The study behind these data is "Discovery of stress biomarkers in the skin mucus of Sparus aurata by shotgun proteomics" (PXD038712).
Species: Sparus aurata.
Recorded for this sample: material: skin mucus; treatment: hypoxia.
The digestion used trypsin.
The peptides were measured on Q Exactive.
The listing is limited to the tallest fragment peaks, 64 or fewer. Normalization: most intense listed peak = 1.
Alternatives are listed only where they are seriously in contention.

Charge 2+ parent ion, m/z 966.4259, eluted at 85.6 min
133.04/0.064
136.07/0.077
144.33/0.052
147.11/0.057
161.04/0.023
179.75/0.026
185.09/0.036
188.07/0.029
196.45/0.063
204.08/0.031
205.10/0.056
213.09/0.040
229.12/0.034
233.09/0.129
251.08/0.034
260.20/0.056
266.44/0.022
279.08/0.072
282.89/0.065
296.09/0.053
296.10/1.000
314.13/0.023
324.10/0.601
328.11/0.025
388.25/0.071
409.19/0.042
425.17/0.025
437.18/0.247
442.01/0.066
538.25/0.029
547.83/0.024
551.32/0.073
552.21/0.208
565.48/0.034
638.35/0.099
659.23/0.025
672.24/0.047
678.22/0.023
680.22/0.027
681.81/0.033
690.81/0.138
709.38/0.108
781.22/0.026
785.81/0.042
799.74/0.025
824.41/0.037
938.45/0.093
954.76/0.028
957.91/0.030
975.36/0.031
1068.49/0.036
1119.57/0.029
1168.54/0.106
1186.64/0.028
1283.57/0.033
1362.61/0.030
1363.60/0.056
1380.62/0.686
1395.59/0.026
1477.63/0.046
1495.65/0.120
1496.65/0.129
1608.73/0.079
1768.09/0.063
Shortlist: {"C(+57.02)YLDPDTENDASYGALK": "90%"}
Precursor mass error: +6.1 ppm
Matched intensity: 78%
Bonds covered: 13 of 16
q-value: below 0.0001
Order taken from the database: C1-Y2, T7-E8, G14-A15
Marked peaks: y1 (147.11), y2 (260.20), y4 (388.25), y5 (551.32), y6 (638.35), y7 (709.38), y8 (824.41), y9 (938.45), y11 (1168.54), y12 (1283.57), y13 (1380.62), y13^2+ (690.81), y14 (1495.65), y15 (1608.73), b2 (324.10), b3 (437.18), b4 (552.21), y13-H2O (1362.61), y13-NH3 (1363.60), y13-H2O^2+ (681.81), y14-H2O (1477.63), a1 (133.04), a2 (296.10), a3 (409.19), internal-DP-CO (185.09), internal-DP (213.09), internal-LD (229.12), internal-PDT (314.13), internal-DPD (328.11), internal-PDTEND (672.24), imm Y (136.07), y14 M+1 (1496.65)